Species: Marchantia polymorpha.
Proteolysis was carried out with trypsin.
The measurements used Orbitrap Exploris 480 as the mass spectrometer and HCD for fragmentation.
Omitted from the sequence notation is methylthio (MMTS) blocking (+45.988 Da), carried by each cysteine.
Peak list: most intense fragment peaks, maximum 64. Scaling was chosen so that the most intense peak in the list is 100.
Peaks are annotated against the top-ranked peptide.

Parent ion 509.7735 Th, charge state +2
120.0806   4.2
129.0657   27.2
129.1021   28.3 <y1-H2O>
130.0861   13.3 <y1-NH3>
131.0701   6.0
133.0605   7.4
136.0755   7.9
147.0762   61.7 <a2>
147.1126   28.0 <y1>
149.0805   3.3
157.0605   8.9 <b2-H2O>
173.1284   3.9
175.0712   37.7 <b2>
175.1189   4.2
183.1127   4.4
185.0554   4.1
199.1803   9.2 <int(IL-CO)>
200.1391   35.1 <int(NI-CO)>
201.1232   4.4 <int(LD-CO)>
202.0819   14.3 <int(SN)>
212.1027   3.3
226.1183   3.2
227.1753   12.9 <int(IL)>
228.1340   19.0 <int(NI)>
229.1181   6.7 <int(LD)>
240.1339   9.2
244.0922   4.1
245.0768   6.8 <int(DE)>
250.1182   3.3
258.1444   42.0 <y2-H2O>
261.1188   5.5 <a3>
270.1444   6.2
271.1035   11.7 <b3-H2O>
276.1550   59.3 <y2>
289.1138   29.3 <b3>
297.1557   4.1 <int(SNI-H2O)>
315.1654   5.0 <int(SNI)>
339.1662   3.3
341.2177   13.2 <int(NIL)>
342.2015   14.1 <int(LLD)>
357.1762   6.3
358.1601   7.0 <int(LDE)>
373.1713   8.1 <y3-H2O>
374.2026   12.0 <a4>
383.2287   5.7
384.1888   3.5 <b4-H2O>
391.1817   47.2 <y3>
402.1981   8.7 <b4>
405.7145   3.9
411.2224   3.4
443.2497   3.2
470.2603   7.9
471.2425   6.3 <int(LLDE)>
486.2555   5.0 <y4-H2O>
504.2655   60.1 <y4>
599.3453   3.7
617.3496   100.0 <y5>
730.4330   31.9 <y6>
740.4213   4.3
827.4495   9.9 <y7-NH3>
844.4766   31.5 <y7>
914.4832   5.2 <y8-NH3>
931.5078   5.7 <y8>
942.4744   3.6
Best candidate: SSNILLDEK
How sure: near certain
Theoretical neutral mass: 1017.5342 Da | Error: -1.8 ppm | Intensity explained: 85% | Cleavages seen: 8 of 8 | Stretches of unproven order: none